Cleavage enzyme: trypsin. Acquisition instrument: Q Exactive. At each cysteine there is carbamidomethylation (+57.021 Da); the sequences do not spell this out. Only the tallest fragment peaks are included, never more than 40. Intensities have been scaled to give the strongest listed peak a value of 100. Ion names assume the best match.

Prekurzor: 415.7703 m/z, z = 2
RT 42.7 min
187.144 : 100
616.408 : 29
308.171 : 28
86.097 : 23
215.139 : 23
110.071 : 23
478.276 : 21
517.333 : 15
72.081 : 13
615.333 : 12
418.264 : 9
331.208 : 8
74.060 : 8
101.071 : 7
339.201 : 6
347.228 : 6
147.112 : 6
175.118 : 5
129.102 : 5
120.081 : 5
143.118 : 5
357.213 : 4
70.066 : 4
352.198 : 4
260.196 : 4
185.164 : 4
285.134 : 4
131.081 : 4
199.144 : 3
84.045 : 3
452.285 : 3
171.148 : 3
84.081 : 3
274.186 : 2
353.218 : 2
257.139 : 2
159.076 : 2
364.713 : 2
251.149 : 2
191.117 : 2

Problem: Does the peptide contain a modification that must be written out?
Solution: Negative.

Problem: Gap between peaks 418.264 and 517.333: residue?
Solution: Observed difference: 99.069. Matching residue: valine (V). Residue mass: 99.068.

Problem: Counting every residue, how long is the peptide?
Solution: Length: 8 residues.

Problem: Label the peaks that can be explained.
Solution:
  72.081 immonium V
  74.060 a1
  84.081 immonium K-NH3
  86.097 immonium L/I
  129.102 y1-H2O
  131.081 int AS-CO
  147.112 y1
  159.076 int AS
  171.148 int VV-CO
  187.144 a2
  199.144 int VV
  215.139 b2
  260.196 y2
  347.228 y3
  357.213 int VVAS
  418.264 y4
  517.333 y5
  616.408 y6

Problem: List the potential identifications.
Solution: TLVVASIK
Confidence: secure, 99%
Competing matches: none close
Another precursor seems to contribute: TLHFGVR (2+), giving y1 175.118, y2 274.186, y3 331.208, b3 352.198, y4 478.276, y5 615.333